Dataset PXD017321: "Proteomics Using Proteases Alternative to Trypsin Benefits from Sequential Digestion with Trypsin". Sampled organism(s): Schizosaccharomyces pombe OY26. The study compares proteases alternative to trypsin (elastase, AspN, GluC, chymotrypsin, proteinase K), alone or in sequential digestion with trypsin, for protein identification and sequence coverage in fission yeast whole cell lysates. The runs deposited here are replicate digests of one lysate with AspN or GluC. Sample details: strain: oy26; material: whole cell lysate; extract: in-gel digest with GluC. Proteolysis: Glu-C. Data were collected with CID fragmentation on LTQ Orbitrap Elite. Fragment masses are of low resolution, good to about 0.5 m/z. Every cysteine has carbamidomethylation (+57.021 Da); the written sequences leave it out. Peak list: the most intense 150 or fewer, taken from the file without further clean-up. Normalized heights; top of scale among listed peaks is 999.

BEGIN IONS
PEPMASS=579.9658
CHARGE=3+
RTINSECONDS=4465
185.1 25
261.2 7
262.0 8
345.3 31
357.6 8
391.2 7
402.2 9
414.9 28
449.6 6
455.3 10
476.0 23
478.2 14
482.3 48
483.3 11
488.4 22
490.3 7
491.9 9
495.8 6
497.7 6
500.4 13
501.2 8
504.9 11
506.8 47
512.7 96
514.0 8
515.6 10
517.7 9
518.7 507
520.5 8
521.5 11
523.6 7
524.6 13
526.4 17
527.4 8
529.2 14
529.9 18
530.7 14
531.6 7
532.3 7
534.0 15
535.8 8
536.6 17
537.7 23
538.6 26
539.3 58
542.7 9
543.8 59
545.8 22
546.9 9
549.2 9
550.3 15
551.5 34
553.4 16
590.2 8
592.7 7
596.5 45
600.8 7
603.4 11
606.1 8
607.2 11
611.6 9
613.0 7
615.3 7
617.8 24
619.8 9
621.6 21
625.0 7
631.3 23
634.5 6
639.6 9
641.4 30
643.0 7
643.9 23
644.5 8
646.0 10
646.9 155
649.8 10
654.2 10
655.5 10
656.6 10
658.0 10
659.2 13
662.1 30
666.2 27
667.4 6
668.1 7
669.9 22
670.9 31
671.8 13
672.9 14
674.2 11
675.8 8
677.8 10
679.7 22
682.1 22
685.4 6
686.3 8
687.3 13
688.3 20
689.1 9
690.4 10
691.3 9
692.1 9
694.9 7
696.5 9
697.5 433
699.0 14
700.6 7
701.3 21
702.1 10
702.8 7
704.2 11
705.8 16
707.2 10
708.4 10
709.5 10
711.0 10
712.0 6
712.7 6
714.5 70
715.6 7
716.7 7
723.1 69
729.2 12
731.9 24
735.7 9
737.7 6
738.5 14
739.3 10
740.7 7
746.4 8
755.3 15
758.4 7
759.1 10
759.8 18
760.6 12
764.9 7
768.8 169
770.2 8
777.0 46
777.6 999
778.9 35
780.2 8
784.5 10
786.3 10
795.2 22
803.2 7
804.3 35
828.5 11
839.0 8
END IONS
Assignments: 414.9 y7++, 488.4 y8++ +F, 596.5 y10++ +DT, 646.9 y11++ +T, 697.5 y12++ +T, 777.6 y13++ +C, 518.7 y13+++, 185.1 b2 +AI, 512.7 y13-H2O+++, 768.8 y13-NH3++ or y13-H2O++
Peptide call: AICTTDTFPKLVSRE
Probability correct: 99%
PTMs: only the fixed ones
Calculated monoisotopic mass: 1736.8767 Da
Precursor error: -0.7 ppm
Matched intensity: 55%
Protein: Arginine biosynthesis bifunctional protein ArgJ, mitochondrial (SPBC1271.14, O94346)
Position in protein: 186-200
Species: Schizosaccharomyces pombe
Observed mass: 1736.876 Da